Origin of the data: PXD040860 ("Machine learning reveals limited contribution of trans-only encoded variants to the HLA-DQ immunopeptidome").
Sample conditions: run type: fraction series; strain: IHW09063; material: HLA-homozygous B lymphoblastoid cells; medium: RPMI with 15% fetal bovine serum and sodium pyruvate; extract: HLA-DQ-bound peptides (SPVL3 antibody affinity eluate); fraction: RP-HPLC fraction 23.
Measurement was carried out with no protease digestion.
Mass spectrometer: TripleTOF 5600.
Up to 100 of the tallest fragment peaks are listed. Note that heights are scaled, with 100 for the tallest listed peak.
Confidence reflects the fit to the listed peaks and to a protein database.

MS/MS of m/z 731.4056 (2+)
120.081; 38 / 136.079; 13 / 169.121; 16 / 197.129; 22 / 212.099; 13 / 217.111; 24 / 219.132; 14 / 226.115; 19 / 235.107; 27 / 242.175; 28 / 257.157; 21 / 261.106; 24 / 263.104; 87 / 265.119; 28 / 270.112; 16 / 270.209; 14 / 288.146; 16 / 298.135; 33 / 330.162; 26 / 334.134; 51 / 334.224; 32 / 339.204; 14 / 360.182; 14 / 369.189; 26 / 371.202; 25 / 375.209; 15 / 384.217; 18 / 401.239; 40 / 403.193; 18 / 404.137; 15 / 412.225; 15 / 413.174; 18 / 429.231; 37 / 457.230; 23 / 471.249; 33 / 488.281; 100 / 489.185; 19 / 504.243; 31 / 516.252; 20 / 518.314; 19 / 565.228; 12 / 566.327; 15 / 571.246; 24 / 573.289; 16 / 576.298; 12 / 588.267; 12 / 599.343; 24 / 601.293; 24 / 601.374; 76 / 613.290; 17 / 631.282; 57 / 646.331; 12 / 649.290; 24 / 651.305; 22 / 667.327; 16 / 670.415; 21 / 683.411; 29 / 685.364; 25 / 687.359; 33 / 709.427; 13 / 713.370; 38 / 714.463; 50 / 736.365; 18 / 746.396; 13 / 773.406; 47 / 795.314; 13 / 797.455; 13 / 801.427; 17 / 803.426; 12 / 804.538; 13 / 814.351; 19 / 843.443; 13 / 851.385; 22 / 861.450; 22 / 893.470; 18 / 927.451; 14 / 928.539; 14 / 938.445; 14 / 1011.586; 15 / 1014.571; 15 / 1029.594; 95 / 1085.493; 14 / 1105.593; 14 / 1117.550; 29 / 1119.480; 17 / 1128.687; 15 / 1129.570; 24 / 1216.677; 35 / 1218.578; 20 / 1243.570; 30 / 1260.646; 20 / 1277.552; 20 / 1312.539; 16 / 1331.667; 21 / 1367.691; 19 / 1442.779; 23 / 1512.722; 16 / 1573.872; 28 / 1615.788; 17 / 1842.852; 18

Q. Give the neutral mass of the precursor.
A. The calculation (m/z − 1.00728) × 2 returns 1460.797 Da.

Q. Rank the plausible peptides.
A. {"FDAVTDVIIKNNL": "99%"}

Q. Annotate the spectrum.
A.
- 360.182: y3
- 488.281: y4
- 601.374: y5
- 714.463: y6
- 928.539: y8
- 1029.594: y9
- 1128.687: y10
- 263.104: b2
- 334.134: b3
- 649.290: b6
- 861.450: b8
- 1216.677: b11
- 471.249: y4-NH3
- 1011.586: y9-H2O
- 516.252: b5-H2O
- 631.282: b6-H2O
- 843.443: b8-H2O
- 235.107: a2
- 429.231: int TDVI
- 120.081: imm(F)

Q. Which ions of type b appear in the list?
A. b2, b3, b6, b8 and b11.

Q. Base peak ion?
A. m/z 488.281 is identified as y4, representing the last 4 residues (KNNL), charge 1+.

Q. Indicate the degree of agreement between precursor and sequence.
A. Error +6.3 ppm vs. calculated m/z 731.4010.